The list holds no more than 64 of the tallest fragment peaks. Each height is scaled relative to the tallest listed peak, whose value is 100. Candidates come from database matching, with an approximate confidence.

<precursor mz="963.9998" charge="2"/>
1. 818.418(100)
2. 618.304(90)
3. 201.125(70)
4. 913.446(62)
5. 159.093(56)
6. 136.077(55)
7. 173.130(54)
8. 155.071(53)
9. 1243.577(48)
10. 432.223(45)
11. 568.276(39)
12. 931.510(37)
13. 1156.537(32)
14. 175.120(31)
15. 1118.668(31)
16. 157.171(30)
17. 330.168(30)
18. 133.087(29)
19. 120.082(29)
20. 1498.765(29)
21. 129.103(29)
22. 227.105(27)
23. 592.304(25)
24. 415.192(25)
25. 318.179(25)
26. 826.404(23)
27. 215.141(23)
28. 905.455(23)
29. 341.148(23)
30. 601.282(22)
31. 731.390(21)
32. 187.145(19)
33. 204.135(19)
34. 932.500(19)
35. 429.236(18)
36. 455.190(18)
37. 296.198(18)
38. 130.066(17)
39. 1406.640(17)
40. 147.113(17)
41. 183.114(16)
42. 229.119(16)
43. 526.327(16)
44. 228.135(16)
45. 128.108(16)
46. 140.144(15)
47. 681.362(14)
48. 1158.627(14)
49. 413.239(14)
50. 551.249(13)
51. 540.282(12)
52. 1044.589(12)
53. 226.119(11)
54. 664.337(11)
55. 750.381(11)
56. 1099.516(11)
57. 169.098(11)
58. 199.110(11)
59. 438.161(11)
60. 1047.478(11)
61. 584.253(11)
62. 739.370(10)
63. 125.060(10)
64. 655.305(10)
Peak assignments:
129.10 → y1-H2O
147.11 → y1
159.09 → immonium W
173.13 → a2
183.11 → b2-H2O
187.15 → internal TI-CO
199.11 → internal PE-CO
201.13 → b2
204.14 → y2
215.14 → internal TI
227.11 → internal PE
228.14 → internal NL
229.12 → internal ID
296.20 → b3-H2O
318.18 → y3
330.17 → internal TID
341.15 → internal PEN
415.19 → y4-NH3
429.24 → b4
432.22 → y4
455.19 → internal PENN
568.28 → internal PENNL
601.28 → y5-NH3
618.30 → y5
681.36 → internal PENNLI
731.39 → y6
818.42 → y7
931.51 → y8
1044.59 → y9
1158.63 → y10
1498.77 → y13
Candidate: VTIDPENNLISIWNNGK (confidence 99%)
Mods: none; Cleavages seen: 12 of 16; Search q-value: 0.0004; Protein: DNA topoisomerase 2-alpha (TOP2A, P11388); Taxon: Homo sapiens

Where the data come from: The sample was sourced from Homo sapiens. Recorded for this sample: strain: Jurkat clone E6-1; material: cells; medium: RPMI-1640 with 10% FBS. The digesting enzyme was trypsin. MS used: Q Exactive. Multiply charged fragments may be listed at their singly charged m/z, since the data were charge-deconvoluted.